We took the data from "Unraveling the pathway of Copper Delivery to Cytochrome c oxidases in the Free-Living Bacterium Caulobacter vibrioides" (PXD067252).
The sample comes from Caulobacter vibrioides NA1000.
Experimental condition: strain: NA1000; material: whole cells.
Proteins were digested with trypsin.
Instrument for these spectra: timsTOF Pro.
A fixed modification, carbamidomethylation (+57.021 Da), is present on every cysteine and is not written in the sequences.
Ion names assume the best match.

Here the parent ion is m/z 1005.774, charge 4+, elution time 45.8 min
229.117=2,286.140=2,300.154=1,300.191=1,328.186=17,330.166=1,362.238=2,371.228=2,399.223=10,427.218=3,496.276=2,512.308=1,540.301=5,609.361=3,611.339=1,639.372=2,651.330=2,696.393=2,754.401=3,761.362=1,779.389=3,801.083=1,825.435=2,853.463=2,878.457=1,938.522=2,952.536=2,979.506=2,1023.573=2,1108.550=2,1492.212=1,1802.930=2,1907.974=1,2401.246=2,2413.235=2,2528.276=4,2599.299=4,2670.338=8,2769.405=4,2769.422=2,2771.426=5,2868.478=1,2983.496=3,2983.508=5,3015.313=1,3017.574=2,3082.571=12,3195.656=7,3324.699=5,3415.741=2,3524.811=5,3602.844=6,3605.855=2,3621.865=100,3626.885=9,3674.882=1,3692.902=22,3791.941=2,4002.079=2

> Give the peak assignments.
y3 362.238, y6 651.330, y7 779.389, y8 878.457, y9 979.506, y10 1108.550, y18 1907.974, y22 2413.235, y23 2528.276, y24 2599.299, y25 2670.338, y26 2769.405, y27 2868.478, y28 2983.496, y29 3082.571, y30 3195.656, y31 3324.699, y33 3524.811, y34 3621.865, y35 3692.902, y36 3791.941, b2 229.117, b3 328.186, b4 399.223, b5 496.276, b6 609.361, b7 696.393, b8 825.435, b9 938.522, y34-NH3++ 1802.930, y35-H2O 3674.882, a3 300.191, a4 371.228, DVA internal 286.140, ISE internal 330.166, PISE internal 427.218, PISEI internal 540.301, PISEIV internal 639.372

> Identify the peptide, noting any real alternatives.
LDVAPISEIVDVVAADTFTRPIYAGNALETVQSSDSKK [98%]

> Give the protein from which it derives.
Electron transfer flavoprotein subunit alpha (CCNA_00763, A0A0H3C7R1), residues 106 to 143.

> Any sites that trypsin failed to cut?
The number of missed sites is 1: after K37.

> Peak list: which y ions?
y3, y6, y7, y8, y9, y10, y18, y22, y23, y24, y25, y26, y27, y28, y29, y30, y31, y33, y34, y35 and y36.

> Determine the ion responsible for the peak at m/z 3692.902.
Assignment for m/z 3692.902: y35, i.e. the last 35 residues (APISEIVDVVAADTFTRPIYAGNALETVQSSDSKK), charge 1+.